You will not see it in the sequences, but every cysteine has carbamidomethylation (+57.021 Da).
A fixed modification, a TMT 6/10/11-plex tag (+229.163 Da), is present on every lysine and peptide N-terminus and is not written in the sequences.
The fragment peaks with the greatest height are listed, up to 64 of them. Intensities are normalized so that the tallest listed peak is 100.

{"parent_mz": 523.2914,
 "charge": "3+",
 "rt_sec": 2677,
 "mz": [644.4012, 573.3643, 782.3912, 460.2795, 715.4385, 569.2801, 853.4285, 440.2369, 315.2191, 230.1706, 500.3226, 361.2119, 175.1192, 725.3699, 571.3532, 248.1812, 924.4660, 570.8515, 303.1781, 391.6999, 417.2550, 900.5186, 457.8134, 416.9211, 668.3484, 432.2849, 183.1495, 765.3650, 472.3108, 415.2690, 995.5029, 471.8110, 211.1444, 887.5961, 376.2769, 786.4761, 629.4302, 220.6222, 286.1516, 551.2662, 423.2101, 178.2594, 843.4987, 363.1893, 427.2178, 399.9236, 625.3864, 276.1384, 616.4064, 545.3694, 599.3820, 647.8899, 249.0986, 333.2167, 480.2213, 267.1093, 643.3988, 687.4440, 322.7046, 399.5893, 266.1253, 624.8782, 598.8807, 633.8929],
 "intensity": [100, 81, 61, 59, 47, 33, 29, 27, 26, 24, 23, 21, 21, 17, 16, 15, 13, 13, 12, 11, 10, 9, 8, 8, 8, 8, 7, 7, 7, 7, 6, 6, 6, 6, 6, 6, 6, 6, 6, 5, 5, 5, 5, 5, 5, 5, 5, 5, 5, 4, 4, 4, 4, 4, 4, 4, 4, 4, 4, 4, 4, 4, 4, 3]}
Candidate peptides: {"MVLAAAGGVEHQR": "99%"}
Chemical formula: C64[13C]4H115N20[15N]O19S; Precursor error: +1.3 ppm; Bond coverage: 12 of 12; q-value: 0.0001; Order not shown by the fragments: none
Fragment matches:
mz,ion
175.1192,y1
220.6222,y3^2
230.1706,cleaved tag
249.0986,int. EH-H2O
266.1253,int. HQ
267.1093,int. EH
276.1384,y4-H2O^2
286.1516,y2-NH3
303.1781,y2
333.2167,a1
361.2119,b1
363.1893,y6^2
391.6999,y7^2
423.2101,y3-NH3
427.2178,y8^2
432.2849,a2
440.2369,y3
460.2795,b2
545.3694,a3
551.2662,y4-H2O
569.2801,y4
573.3643,b3
616.4064,a4
644.4012,b4
668.3484,y5
687.4440,a5
715.4385,b5
725.3699,y6
765.3650,y7-NH3
782.3912,y7
786.4761,b6
843.4987,b7
853.4285,y8
900.5186,b8
924.4660,y9
995.5029,y10

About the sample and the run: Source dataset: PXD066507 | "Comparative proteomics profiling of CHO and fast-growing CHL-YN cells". The analysed material came from Cricetulus griseus. RIPA lysis, DTT/iodoacetamide, SP3 cleanup, on-bead trypsin digestion, TMT10plex labelling, pooling, basic reversed-phase fractionation into 24 fractions; nanoLC C18 90 min gradient, Orbitrap Fusion Lumos, data-dependent top-15 HCD MS2. Experimental condition: tmt channels: CHO-K1-IgG cells, CHL-YN-IgG cells, lung tissue (triplicates); fraction: 24. The sample was digested using trypsin. Instrument and fragmentation method: Orbitrap Fusion Lumos, HCD.